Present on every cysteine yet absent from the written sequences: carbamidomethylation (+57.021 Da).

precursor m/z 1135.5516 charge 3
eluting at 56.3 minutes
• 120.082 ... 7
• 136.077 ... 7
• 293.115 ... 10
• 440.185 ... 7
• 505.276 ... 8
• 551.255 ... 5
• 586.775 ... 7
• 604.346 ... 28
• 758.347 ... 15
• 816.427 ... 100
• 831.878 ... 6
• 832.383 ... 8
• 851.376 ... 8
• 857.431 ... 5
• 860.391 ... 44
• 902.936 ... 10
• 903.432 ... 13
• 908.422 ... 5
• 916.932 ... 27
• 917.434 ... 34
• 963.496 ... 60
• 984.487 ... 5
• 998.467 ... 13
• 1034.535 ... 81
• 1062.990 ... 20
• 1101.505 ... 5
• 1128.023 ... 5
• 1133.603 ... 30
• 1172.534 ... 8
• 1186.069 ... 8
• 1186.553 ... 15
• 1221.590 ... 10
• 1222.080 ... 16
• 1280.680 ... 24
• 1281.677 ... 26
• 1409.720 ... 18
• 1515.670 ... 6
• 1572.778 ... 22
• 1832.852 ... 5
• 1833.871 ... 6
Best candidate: KAQTFSGHEDALDDFGIYEFVAFPDVSGVSR
Reliability: high
Also possible: none found
Mods: none
Chemical formula: C154H222N38O50
Calculated monoisotopic mass: 3403.5997 Da
Mass error: +9.8 ppm
Organism: Homo sapiens
Labelled peaks: 505.28 [y5]; 604.35 [y6]; 816.43 [y8]; 963.50 [y9]; 1034.54 [y10]; 1133.60 [y11]; 1280.68 [y12]; 1409.72 [y13]; 1572.78 [y14]; 857.43 [b8]; 1101.51 [b10]; 551.26 [b10 2+]; 1172.53 [b11]; 586.78 [b11 2+]; 1515.67 [b14]; 758.35 [b14 2+]; 831.88 [b15 2+]; 860.39 [b16 2+]; 1832.85 [b17]; 916.93 [b17 2+]; 998.47 [b18 2+]; 1062.99 [b19 2+]; 1186.07 [b21 2+]; 1221.59 [b22 2+]; 851.38 [b16-H2O 2+]; 908.42 [b17-NH3 2+]; 1128.02 [b20-NH3 2+]; 293.12 [internal YE]; 440.19 [internal YEF]; 120.08 [F immonium]; 136.08 [Y immonium]; 832.38 [b15 2+ 13C]; 917.43 [b17 2+ 13C]; 1281.68 [y12 13C]; 1833.87 [b17 13C]

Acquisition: Sample from Homo sapiens. The sample was digested using trypsin. Fragmentation was done with HCD.